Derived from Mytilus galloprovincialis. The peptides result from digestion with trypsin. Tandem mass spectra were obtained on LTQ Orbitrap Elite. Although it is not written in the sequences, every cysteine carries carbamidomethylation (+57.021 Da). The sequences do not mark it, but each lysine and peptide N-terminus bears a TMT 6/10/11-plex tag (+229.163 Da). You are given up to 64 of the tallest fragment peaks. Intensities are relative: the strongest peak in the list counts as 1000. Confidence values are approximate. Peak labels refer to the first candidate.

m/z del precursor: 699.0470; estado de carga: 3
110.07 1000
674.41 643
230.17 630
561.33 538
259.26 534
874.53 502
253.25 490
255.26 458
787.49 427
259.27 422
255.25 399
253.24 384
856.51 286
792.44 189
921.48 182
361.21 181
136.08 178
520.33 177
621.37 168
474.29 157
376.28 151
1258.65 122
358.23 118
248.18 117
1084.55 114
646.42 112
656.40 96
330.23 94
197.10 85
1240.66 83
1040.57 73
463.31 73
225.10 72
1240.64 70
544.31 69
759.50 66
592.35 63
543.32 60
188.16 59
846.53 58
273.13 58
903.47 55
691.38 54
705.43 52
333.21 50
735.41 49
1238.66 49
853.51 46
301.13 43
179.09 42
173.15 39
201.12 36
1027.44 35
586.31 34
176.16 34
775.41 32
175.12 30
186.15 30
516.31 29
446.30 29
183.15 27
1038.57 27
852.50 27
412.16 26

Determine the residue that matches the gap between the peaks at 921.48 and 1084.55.
Gap of 163.07 observed, consistent with residue mass 163.06 for tyrosine (Y).

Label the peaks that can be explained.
[(110.07, "imm H"), (674.41, "b4"), (230.17, "tag ion"), (561.33, "b3"), (874.53, "b6"), (787.49, "b5"), (856.51, "b6-H2O"), (792.44, "y6"), (921.48, "y7"), (361.21, "b1"), (136.08, "imm Y"), (520.33, "y3"), (621.37, "y4"), (474.29, "b2"), (376.28, "y1"), (1084.55, "y8"), (646.42, "a4"), (656.40, "b4-H2O"), (197.10, "int. SH-CO"), (463.31, "y2"), (225.10, "int. SH"), (759.50, "a5"), (543.32, "b3-H2O"), (846.53, "a6"), (273.13, "int. HY-CO"), (903.47, "y7-H2O"), (333.21, "a1"), (735.41, "y5"), (301.13, "int. HY"), (201.12, "int. LS"), (775.41, "y6-NH3"), (446.30, "a2")]

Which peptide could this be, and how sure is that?
  MLSLLSHYEGNTGSK, probability 99%

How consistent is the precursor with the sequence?
Against the calculated m/z of 699.0468, the error is +0.3 ppm.

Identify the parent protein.
Tetraspanin-18 (MGAL_10B049600, A0A8B6H2G9), residues 137 to 151.

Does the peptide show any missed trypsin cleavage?
The peptide contains none.

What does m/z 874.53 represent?
The ion b6 gives the peak at m/z 874.53; it corresponds to the first 6 residues (MLSLLS), charge 1+.